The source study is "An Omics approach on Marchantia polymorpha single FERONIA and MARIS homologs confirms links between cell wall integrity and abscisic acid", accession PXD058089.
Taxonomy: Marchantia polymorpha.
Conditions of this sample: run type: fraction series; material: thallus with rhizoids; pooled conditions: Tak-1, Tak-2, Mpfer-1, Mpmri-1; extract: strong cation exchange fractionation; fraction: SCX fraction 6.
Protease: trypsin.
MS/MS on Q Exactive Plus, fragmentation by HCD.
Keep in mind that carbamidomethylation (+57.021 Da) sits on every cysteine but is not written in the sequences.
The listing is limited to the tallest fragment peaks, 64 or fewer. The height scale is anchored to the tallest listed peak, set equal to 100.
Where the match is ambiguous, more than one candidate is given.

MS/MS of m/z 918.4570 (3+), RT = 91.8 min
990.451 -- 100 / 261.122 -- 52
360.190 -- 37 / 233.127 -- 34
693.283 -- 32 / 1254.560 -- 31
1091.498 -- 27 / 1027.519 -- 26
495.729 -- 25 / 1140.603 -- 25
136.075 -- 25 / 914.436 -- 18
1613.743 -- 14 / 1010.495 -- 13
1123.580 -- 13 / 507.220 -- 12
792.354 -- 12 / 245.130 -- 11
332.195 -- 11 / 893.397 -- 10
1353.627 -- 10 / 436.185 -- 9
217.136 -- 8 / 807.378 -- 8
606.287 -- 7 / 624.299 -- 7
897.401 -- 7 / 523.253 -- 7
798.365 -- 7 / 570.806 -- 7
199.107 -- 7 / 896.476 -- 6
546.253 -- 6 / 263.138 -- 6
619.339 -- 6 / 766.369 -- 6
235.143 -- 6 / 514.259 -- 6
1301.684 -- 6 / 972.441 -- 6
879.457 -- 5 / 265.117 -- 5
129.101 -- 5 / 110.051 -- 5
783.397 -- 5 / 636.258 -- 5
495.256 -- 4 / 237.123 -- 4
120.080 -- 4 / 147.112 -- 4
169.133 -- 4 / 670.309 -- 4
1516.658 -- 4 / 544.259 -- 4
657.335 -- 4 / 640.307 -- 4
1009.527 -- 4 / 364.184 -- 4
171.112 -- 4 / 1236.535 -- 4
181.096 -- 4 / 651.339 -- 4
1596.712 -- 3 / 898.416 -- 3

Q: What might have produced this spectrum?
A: LMINNAQELLPYVYTPTVGEACEK (confident)

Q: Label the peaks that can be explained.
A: 129.10 y1-H2O | 136.08 imm(Y) | 147.11 y1 | 171.11 TP-CO internal | 181.10 TP-H2O internal | 199.11 TP internal | 217.14 a2 | 233.13 PY-CO internal | 235.14 YV-CO internal | 237.12 YT-CO internal | 245.13 b2 | 261.12 PY internal | 263.14 YV internal | 265.12 YT internal | 360.19 PYV internal | 364.18 VYT internal | 436.19 y3 | 495.73 y9^2+ | 507.22 y4 | 523.25 PYVY internal | 546.25 y10^2+ | 624.30 PYVYT internal | 636.26 y5 | 640.31 b6-NH3 | 657.34 b6 | 693.28 y6 | 792.35 y7 | 798.37 y14-H2O^2+ | 807.38 y14^2+ | 893.40 y8 | 897.40 b8-NH3 | 914.44 b8 | 972.44 y9-H2O | 990.45 y9 | 1010.50 b9-NH3 | 1027.52 b9 | 1091.50 y10 | 1123.58 b10-NH3 | 1140.60 b10 | 1254.56 y11 | 1353.63 y12 | 1596.71 y14-NH3 | 1613.74 y14

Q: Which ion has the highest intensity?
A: m/z 990.451 is due to y9, that is, the last 9 residues (PTVGEACEK), charge 1+.

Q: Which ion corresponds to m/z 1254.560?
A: m/z 1254.560: y11, the last 11 residues (YTPTVGEACEK), charge 1+.

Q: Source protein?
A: Malic enzyme (Mp_7g17310, A0AAF6C0Q8), residues 553 to 576; it is shared, with other genes numbering 1.